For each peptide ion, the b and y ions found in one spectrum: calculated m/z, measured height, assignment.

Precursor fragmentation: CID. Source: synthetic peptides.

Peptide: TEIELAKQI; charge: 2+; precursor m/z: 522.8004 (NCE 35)
peak 231.098 I=57 "b(2)"
peak 260.160 I=28 "y(2)"
peak 344.182 I=19 "b(3)"
peak 388.255 I=42 "y(3)"
peak 393.224 I=3 "b(7)++"
peak 407.755 I=16 "y(7)++"
peak 457.253 I=100 "b(8)++"
peak 459.293 I=42 "y(4)"
peak 472.277 I=2 "y(8)++"
peak 473.224 I=22 "b(4)"
peak 572.377 I=34 "y(5)"
peak 586.308 I=25 "b(5)"
peak 657.345 I=59 "b(6)"
peak 701.419 I=44 "y(6)"
peak 785.440 I=60 "b(7)"
peak 814.503 I=75 "y(7)"
peak 913.499 I=89 "b(8)"

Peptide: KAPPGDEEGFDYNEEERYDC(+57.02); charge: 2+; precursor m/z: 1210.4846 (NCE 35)
peak 566.293 I=2 "b(6)"
peak 613.240 I=2 "y(4)"
peak 742.282 I=2 "y(5)"
peak 871.325 I=2 "y(6)"
peak 1062.392 I=3 "y(17)++"
peak 1063.951 I=1 "b(18)++"
peak 1110.919 I=100 "y(18)++"
peak 1114.411 I=2 "y(8)"
peak 1121.464 I=14 "b(19)++"
peak 1143.495 I=6 "b(11)"
peak 1146.437 I=11 "y(19)++"
peak 1277.474 I=10 "y(9)"
peak 1392.501 I=1 "y(10)"
peak 1596.591 I=3 "y(12)"
peak 1725.633 I=1 "y(13)"
peak 1854.676 I=4 "y(14)"

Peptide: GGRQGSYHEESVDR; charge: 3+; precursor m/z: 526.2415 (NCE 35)
peak 175.119 I=21 "y(1)"
peak 238.627 I=1 "y(4)++"
peak 271.151 I=1 "b(3)"
peak 290.146 I=3 "y(2)"
peak 389.214 I=6 "y(3)"
peak 399.210 I=7 "b(4)"
peak 422.196 I=68 "b(8)++"
peak 436.199 I=57 "y(7)++"
peak 456.231 I=4 "b(5)"
peak 476.246 I=37 "y(4)"
peak 486.718 I=60 "b(9)++"
peak 517.731 I=20 "y(8)++"
peak 543.263 I=18 "b(6)"
peak 551.239 I=39 "b(10)++"
peak 561.247 I=3 "y(9)++"
peak 589.757 I=6 "y(10)++"
peak 594.755 I=14 "b(11)++"
peak 605.289 I=61 "y(5)"
peak 644.289 I=4 "b(12)++"
peak 701.803 I=54 "b(13)++"
peak 706.327 I=85 "b(7)"
peak 734.332 I=100 "y(6)"
peak 760.348 I=2 "y(13)++"
peak 843.386 I=7 "b(8)"
peak 871.390 I=14 "y(7)"
peak 972.428 I=1 "b(9)"

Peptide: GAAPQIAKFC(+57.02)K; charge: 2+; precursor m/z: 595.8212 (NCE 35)
peak 307.143 I=2 "y(2)"
peak 425.214 I=1 "b(5)"
peak 454.212 I=6 "y(3)"
peak 496.273 I=100 "y(8)++"
peak 522.768 I=2 "b(10)++"
peak 531.792 I=26 "y(9)++"
peak 538.298 I=9 "b(6)"
peak 567.310 I=2 "y(10)++"
peak 582.307 I=4 "y(4)"
peak 609.336 I=3 "b(7)"
peak 653.344 I=11 "y(5)"
peak 766.428 I=9 "y(6)"
peak 884.499 I=3 "b(9)"
peak 894.487 I=2 "y(7)"
peak 991.539 I=11 "y(8)"
peak 1044.530 I=5 "b(10)"
peak 1062.576 I=2 "y(9)"

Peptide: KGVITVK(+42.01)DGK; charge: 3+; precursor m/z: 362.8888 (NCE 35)
peak 143.100 I=3 "b(3)++"
peak 147.113 I=4 "y(1)"
peak 186.124 I=4 "b(2)"
peak 199.642 I=2 "b(4)++"
peak 204.134 I=31 "y(2)"
peak 245.137 I=21 "y(4)++"
peak 250.166 I=16 "b(5)++"
peak 285.192 I=12 "b(3)"
peak 294.671 I=23 "y(5)++"
peak 299.700 I=12 "b(6)++"
peak 319.161 I=44 "y(3)"
peak 345.195 I=33 "y(6)++"
peak 384.753 I=34 "b(7)++"
peak 398.276 I=24 "b(4)"
peak 401.737 I=3 "y(7)++"
peak 442.266 I=8 "b(8)++"
peak 451.271 I=2 "y(8)++"
peak 470.777 I=9 "b(9)++"
peak 479.782 I=6 "y(9)++"
peak 489.267 I=100 "y(4)"
peak 499.324 I=34 "b(5)"
peak 588.335 I=21 "y(5)"
peak 598.392 I=11 "b(6)"
peak 689.383 I=2 "y(6)"

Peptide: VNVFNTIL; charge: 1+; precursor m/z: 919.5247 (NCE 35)
peak 460.255 I=2 "b(4)"
peak 574.298 I=5 "b(5)"
peak 607.345 I=2 "y(5)"
peak 675.346 I=15 "b(6)"
peak 788.430 I=100 "b(7)"

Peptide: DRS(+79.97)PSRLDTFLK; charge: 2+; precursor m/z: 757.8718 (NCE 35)
peak 260.197 I=1 "y(2)"
peak 272.135 I=2 "b(2)"
peak 368.716 I=1 "y(6)++"
peak 407.265 I=3 "y(3)"
peak 439.134 I=3 "b(3)"
peak 490.282 I=3 "y(8)++"
peak 508.313 I=14 "y(4)"
peak 538.809 I=1 "y(9)++"
peak 622.308 I=2 "y(10)++"
peak 623.219 I=2 "b(5)"
peak 628.277 I=8 "b(10)++"
peak 684.819 I=25 "b(11)++"
peak 700.358 I=100 "y(11)++"
peak 736.424 I=3 "y(6)"
peak 779.320 I=1 "b(6)"
peak 892.525 I=4 "y(7)"
peak 979.557 I=1 "y(8)"
peak 1007.431 I=11 "b(8)"
peak 1076.610 I=6 "y(9)"
peak 1243.608 I=1 "y(10)"
peak 1255.547 I=1 "b(10)"
peak 1368.631 I=1 "b(11)"

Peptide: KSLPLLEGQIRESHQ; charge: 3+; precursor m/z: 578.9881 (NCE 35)
peak 284.135 I=2 "y(2)"
peak 329.218 I=3 "b(3)"
peak 371.167 I=4 "y(3)"
peak 477.741 I=8 "y(8)++"
peak 500.210 I=1 "y(4)"
peak 539.355 I=1 "b(5)"
peak 542.263 I=4 "y(9)++"
peak 598.805 I=5 "y(10)++"
peak 652.439 I=2 "b(6)"
peak 655.347 I=5 "y(11)++"
peak 656.311 I=4 "y(5)"
peak 682.898 I=6 "b(12)++"
peak 703.873 I=69 "y(12)++"
peak 726.414 I=5 "b(13)++"
peak 760.415 I=16 "y(13)++"
peak 769.395 I=2 "y(6)"
peak 781.482 I=9 "b(7)"
peak 794.944 I=72 "b(14)++"
peak 803.931 I=100 "y(14)++"
peak 954.475 I=4 "y(8)"
peak 1083.518 I=2 "y(9)"

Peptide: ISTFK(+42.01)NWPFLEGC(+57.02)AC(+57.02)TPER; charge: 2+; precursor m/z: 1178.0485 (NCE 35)
peak 401.214 I=5 "y(3)"
peak 502.262 I=3 "y(4)"
peak 619.345 I=1 "b(5)"
peak 662.293 I=4 "y(5)"
peak 731.872 I=1 "b(12)++"
peak 733.330 I=9 "y(6)"
peak 811.858 I=2 "y(13)++"
peak 893.360 I=4 "y(7)"
peak 919.467 I=12 "b(7)"
peak 950.382 I=34 "y(8)"
peak 953.932 I=4 "y(15)++"
peak 1016.520 I=1 "b(8)"
peak 1026.471 I=1 "b(17)++"
peak 1027.467 I=4 "y(16)++"
peak 1077.990 I=4 "y(17)++"
peak 1079.424 I=21 "y(9)"
peak 1121.506 I=3 "y(18)++"
peak 1163.588 I=3 "b(9)"
peak 1192.509 I=10 "y(10)"
peak 1276.672 I=5 "b(10)"
peak 1339.577 I=5 "y(11)"
peak 1405.715 I=8 "b(11)"
peak 1436.630 I=100 "y(12)"
peak 1622.709 I=23 "y(13)"
peak 1693.804 I=1 "b(14)"
peak 1736.752 I=13 "y(14)"
peak 1853.835 I=4 "b(15)"
peak 1906.857 I=2 "y(15)"
peak 1954.883 I=5 "b(16)"

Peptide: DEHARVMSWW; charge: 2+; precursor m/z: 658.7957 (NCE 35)
peak 205.097 I=11 "y(1)"
peak 245.077 I=10 "b(2)"
peak 382.136 I=12 "b(3)"
peak 391.176 I=15 "y(2)"
peak 420.195 I=2 "b(7)++"
peak 432.713 I=2 "y(6)++"
peak 453.173 I=9 "b(4)"
peak 463.711 I=16 "b(8)++"
peak 478.208 I=9 "y(3)"
peak 536.761 I=46 "y(8)++"
peak 556.751 I=100 "b(9)++"
peak 601.282 I=10 "y(9)++"
peak 609.249 I=22 "y(4)"
peak 708.317 I=21 "y(5)"
peak 839.383 I=64 "b(7)"
peak 864.419 I=15 "y(6)"
peak 926.415 I=38 "b(8)"
peak 935.456 I=19 "y(7)"
peak 1072.515 I=2 "y(8)"
peak 1112.494 I=37 "b(9)"

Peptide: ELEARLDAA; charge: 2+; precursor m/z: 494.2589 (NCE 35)
peak 161.092 I=27 "y(2)"
peak 243.134 I=18 "b(2)"
peak 276.119 I=14 "y(3)"
peak 300.161 I=18 "b(5)++"
peak 372.177 I=11 "b(3)"
peak 373.196 I=14 "y(7)++"
peak 389.203 I=18 "y(4)"
peak 414.217 I=8 "b(7)++"
peak 443.214 I=8 "b(4)"
peak 449.735 I=100 "b(8)++"
peak 545.304 I=59 "y(5)"
peak 599.315 I=14 "b(5)"
peak 616.341 I=49 "y(6)"
peak 712.399 I=7 "b(6)"
peak 745.384 I=54 "y(7)"
peak 827.426 I=24 "b(7)"
peak 898.463 I=4 "b(8)"

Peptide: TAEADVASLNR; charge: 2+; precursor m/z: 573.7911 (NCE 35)
peak 173.092 I=10 "b(2)"
peak 175.119 I=5 "y(1)"
peak 289.162 I=21 "y(2)"
peak 302.135 I=12 "b(3)"
peak 373.172 I=15 "b(4)"
peak 387.709 I=2 "y(7)++"
peak 402.246 I=19 "y(3)"
peak 488.199 I=43 "b(5)"
peak 489.278 I=76 "y(4)"
peak 523.267 I=5 "y(10)++"
peak 560.315 I=100 "y(5)"
peak 587.267 I=25 "b(6)"
peak 658.304 I=31 "b(7)"
peak 659.383 I=33 "y(6)"
peak 745.336 I=8 "b(8)"
peak 774.410 I=38 "y(7)"
peak 845.448 I=34 "y(8)"
peak 858.420 I=7 "b(9)"
peak 972.463 I=4 "b(10)"
peak 974.490 I=31 "y(9)"

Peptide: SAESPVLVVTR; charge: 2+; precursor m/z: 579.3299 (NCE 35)
peak 175.119 I=1 "y(1)"
peak 276.167 I=8 "y(2)"
peak 288.119 I=8 "b(3)"
peak 375.235 I=73 "y(3)"
peak 392.258 I=7 "y(7)++"
peak 435.774 I=6 "y(8)++"
peak 472.204 I=2 "b(5)"
peak 474.303 I=18 "y(4)"
peak 500.295 I=19 "y(9)++"
peak 587.388 I=9 "y(5)"
peak 684.356 I=9 "b(7)"
peak 686.456 I=4 "y(6)"
peak 783.425 I=100 "b(8)"
peak 870.541 I=35 "y(8)"
peak 882.493 I=7 "b(9)"
peak 983.541 I=2 "b(10)"
peak 999.583 I=16 "y(9)"

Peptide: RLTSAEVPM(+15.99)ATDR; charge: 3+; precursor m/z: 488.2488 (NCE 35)
peak 329.680 I=3 "b(6)++"
peak 353.663 I=100 "y(6)++"
peak 379.214 I=24 "b(7)++"
peak 391.194 I=2 "y(3)"
peak 403.197 I=9 "y(7)++"
peak 427.740 I=2 "b(8)++"
peak 462.231 I=3 "y(4)"
peak 467.719 I=1 "y(8)++"
peak 501.258 I=1 "b(9)++"
peak 529.309 I=1 "b(5)"
peak 536.776 I=2 "b(10)++"
peak 609.266 I=2 "y(5)"
peak 658.352 I=27 "b(6)"
peak 706.319 I=37 "y(6)"
peak 757.420 I=50 "b(7)"